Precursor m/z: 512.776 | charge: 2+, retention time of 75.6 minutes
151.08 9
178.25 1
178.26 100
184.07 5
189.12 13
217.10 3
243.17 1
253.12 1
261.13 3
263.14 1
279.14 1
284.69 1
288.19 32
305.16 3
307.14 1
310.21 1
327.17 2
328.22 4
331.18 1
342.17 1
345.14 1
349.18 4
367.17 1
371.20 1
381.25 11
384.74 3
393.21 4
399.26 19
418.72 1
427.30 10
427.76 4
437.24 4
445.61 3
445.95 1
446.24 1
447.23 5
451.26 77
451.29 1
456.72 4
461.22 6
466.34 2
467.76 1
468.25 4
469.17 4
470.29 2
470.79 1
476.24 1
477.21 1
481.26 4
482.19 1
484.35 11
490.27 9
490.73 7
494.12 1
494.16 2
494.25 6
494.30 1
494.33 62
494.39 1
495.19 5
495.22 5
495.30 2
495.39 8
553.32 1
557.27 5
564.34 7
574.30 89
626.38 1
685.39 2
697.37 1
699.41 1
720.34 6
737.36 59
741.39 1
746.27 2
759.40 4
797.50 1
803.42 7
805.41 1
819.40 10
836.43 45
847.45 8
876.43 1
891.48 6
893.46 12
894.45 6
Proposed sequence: FQANLYVGL
ID confidence: confident
Molecular formula: C49H73N11O13 | Calculated mass: 1023.5389 Da | Intensity explained: 48% | Protein: Bax inhibitor 1 (TMBIM6, P55061) | Position in protein: 170-178 | Taxon: Homo sapiens | Neutral mass: 1023.537 Da | Stretches of unproven order: F1-N4
Interpreted peaks:
m/z 189.12: y2
m/z 288.19: y3
m/z 451.26: y4
m/z 564.34: y5
m/z 461.22: b4
m/z 574.30: b5
m/z 737.36: b6
m/z 836.43: b7
m/z 893.46: b8
m/z 557.27: b5-NH3
m/z 720.34: b6-NH3
m/z 819.40: b7-NH3
m/z 876.43: b8-NH3
m/z 263.14: internal YV
m/z 490.27: internal NLYV

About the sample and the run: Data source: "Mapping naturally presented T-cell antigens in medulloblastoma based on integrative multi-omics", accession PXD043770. Material from Homo sapiens was analysed. Sample details: material: brain tumor tissue; clinical group: medulloblastoma; extract: HLA class I immunoprecipitation (W6/32). Prep note: protease digestion skipped. Fragmentation by CID; spectra measured on Orbitrap Fusion Lumos.